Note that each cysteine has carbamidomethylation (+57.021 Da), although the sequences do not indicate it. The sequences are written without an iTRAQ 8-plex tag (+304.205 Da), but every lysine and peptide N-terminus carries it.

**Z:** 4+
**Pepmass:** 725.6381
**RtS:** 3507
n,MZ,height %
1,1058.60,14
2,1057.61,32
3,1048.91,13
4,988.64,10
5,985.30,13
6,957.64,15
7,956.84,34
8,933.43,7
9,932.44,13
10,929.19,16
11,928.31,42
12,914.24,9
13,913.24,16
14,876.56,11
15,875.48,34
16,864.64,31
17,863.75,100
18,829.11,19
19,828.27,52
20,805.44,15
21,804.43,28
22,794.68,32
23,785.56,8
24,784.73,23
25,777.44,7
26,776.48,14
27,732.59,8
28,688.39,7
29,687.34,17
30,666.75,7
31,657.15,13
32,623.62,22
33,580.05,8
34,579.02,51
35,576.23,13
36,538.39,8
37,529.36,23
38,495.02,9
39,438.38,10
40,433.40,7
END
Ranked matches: {"QIDDVLSVASVRPAVLQVECHPY": "99%"}
Calculated monoisotopic mass: 2898.5216 Da
Error: +0.6 ppm
Share of listed intensity explained: 71%
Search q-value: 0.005
From protein: Aldo-keto reductase family 1 member A1 (Akr1a1, P51635)
Position in protein: 168-190
Precursor neutral mass: 2898.523 Da
Peptide ends: one end was not made by the enzyme
Matched peaks: 863.75 y15^2+, 828.27 y14^2+, 928.31 b15^2+, 956.84 y17^2+, 875.48 b5, 794.68 b12^2+, 1057.61 b7-H2O, 804.43 y6, 784.73 y13^2+, 529.36 b2-NH3, 687.34 y5-H2O, 913.24 y16^2+, 805.44 y6 isotope, 776.48 b4, 1058.60 b7-H2O isotope, 657.15 y11^2+, 576.23 y4, 1048.91 b17^2+, 932.44 y7, 876.56 b5 isotope, 988.64 b6, 688.39 y5-H2O isotope, 433.40 b1, 777.44 b4 isotope, 933.43 y7 isotope

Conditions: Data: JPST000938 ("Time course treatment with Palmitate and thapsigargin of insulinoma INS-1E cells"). The sample was taken from Rattus rattus. Sample conditions: material: INS-1E insulinoma cells; strain: INS-1E. Peptides were generated by digestion with trypsin. Instrument: LTQ Orbitrap Velos (fragmentation by CID). Fragment m/z values are accurate only to about 0.5.